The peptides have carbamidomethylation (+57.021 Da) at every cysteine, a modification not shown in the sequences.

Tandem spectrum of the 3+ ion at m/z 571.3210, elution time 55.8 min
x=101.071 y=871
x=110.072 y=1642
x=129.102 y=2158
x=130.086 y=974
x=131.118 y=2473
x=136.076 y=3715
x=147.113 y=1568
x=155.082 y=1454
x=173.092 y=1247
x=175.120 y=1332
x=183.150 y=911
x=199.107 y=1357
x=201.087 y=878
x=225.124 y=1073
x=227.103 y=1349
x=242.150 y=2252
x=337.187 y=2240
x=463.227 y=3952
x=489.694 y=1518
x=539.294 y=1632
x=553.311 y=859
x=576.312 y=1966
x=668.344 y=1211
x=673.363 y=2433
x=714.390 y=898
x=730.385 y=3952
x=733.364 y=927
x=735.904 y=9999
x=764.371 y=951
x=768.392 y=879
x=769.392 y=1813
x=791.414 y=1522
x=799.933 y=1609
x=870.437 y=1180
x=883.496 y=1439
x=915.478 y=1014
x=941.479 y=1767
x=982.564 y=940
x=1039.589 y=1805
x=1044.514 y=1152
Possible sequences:
* LQSVRPTTVGPISSNR | 0.99
PTMs: none
Calculated monoisotopic mass: 1710.9377 Da
Precursor mass error: +2.0 ppm
Matched intensity: 55%
Observed mass: 1710.941 Da
Labelled peaks: 101.071 is imm. Q; 155.082 is internal-GP; 175.120 is y1; 199.107 is internal-PT; 225.124 is b2-NH3; 242.150 is b2; 337.187 is y6++; 463.227 is y4; 576.312 is y5; 673.363 is y6; 730.385 is y7; 735.904 is y14++; 791.414 is y15-NH3++; 799.933 is y15++; 883.496 is b8; 982.564 is b9; 1039.589 is b10

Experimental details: The proteins were cleaved with trypsin. Which fragmentation method? HCD.